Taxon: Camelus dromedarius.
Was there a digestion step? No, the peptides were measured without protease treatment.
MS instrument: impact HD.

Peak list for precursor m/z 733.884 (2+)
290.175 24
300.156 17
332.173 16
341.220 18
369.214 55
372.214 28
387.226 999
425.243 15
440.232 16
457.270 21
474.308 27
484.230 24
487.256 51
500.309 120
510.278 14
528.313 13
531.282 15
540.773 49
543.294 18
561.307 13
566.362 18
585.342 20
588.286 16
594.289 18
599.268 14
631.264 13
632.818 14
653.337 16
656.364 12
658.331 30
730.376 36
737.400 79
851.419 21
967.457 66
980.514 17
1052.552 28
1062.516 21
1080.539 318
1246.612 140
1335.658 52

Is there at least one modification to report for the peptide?
Modifications to report: none.

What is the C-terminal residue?
Leucine or isoleucine (L/I)

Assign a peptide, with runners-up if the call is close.
TKAADHLDDLPSAL
Probability: 0.99
Could also be: n/a

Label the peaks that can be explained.
y3 290.175
y4-H2O 369.214
y4 387.226
b9++ 484.230
b5 487.256
y5 500.309
b10++ 540.773
b12++ 632.818
y7 730.376
b7 737.400
b9 967.457
y9 980.514
a10 1052.552
b10-H2O 1062.516
b10 1080.539
b12-H2O 1246.612
b13 1335.658

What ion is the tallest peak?
What appears at m/z 387.226 is y4, namely the last 4 residues (PSAL), charge 1+.

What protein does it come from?
Hemoglobin subunit alpha (HBA, P63106), residues 67 to 80 (shared; other genes: 3).

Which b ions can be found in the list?
b5, b7, b9, b10, b12 and b13.

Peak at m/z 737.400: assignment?
Identity of m/z 737.400: b7 - the first 7 residues (TKAADHL), charge 1+.